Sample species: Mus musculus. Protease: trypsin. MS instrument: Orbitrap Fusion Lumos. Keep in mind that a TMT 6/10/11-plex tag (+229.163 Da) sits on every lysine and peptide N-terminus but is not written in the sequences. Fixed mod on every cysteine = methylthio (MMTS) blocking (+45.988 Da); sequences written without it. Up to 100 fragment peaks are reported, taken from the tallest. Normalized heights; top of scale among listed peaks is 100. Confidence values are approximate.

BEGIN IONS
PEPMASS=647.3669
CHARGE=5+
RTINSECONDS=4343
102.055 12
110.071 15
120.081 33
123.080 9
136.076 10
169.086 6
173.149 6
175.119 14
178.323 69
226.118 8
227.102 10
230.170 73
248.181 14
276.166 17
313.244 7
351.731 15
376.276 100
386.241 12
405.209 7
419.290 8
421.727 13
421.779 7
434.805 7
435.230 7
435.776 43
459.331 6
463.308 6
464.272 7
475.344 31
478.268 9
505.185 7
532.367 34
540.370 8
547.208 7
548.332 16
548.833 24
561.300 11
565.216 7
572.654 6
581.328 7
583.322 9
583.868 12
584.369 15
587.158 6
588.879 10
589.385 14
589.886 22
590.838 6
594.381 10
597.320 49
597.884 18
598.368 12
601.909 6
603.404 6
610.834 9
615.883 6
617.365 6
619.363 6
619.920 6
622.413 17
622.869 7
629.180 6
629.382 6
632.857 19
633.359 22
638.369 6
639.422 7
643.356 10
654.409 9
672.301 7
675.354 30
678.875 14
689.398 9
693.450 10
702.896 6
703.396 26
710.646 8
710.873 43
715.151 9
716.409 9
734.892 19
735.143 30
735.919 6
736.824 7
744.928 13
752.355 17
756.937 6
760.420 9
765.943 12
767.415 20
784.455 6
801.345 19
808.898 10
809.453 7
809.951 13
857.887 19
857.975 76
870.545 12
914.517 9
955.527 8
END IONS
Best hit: KDS[Phospho]VPQVLLPEEEKLIIEETR (confidence 99%)
Modified residues: phosphorylation on S3; Formula: C133[13C]12H246N30[15N]3O46P; Share of listed intensity explained: 30%; Backbone bonds with an ion: 12 of 20; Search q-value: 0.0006; Protein match: Rho guanine nucleotide exchange factor 6 (Arhgef6, Q8K4I3); Taxon: Mus musculus; Precursor neutral mass: 3231.798 Da
Ions assigned:
- E immonium, 102.055
- y1, 175.119
- intact tag, 230.170
- y2, 276.166
- b2^2+, 351.731
- b3-H3PO4^2+, 386.241
- y3, 405.209
- b3^2+, 435.230
- b4-H3PO4^2+, 435.776
- b6-H3PO4^2+, 548.332
- b6^2+, 597.320
- y8^2+, 615.883
- b8-H3PO4^2+, 654.409
- b8^2+, 703.396
- y10-H2O^2+, 735.919
- y10^2+, 744.928
- y6, 760.420
- y11^2+, 809.453
- y11^2+ isotope, 809.951
- y12^2+, 857.975
- b4-H3PO4, 870.545
- y13^2+, 914.517
- PEEEKL internal, 955.527